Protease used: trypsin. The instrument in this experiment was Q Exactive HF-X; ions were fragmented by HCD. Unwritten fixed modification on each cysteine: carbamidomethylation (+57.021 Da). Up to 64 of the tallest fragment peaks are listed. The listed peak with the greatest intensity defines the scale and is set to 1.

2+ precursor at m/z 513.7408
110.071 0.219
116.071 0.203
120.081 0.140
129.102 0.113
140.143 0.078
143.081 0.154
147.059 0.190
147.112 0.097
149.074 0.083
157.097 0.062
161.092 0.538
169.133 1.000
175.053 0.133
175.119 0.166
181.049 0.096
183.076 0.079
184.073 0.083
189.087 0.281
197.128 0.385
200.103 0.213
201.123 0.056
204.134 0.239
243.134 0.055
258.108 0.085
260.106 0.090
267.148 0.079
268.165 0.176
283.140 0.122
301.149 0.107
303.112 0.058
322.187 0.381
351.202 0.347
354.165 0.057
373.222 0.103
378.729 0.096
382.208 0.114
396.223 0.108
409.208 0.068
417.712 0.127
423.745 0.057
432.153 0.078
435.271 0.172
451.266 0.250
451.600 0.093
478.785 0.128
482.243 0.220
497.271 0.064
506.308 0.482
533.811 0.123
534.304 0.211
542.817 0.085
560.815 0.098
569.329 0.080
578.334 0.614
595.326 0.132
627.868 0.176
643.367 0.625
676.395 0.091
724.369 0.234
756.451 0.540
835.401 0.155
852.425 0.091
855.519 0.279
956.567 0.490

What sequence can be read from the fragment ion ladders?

Converting the precursor at m/z 513.7408 (2+) to neutral mass gives 1025.467 Da.

y series, read from the C-terminus, beginning at water plus a proton (19.018):
y1 147.112: +128.094 = K
y2 204.134: +57.022 = G
y3 351.202: +147.068 = F
y4 482.243: +131.041 = M
y5 595.326: +113.083 = L/I
y6 724.369: +129.043 = E
y7 852.425: +128.056 = Q
Taking the last y ion from MH+ leaves 174.05 = tentatively S + S

b series, N-terminal residue first, counted from a proton (1.007):
b? 175.053: +174.046 = tentatively S + S
b? 303.112: +128.059 = Q
b? 432.153: +129.041 = E

Result: {174.046}QELMFGK, incomplete where a mass is shown. Leu and Ile weigh the same, so both are written L.

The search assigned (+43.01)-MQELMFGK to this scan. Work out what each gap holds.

174.046: (+43.01)-M, 174.046 by calculation
Whole peptide: calculated 1025.467 Da, measured 1025.467.

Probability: 0.90
Annotated peaks: imm. F 120.08 | y(1)-H2O 129.10 | a(1) 147.06 | y(1) 147.11 | b(1) 175.05 | y(2) 204.13 | b(2) 303.11 | y(3) 351.20 | y(7)-H2O++ 417.71 | b(3) 432.15 | y(4) 482.24 | y(5) 595.33 | y(6) 724.37 | y(7)-NH3 835.40 | y(7) 852.43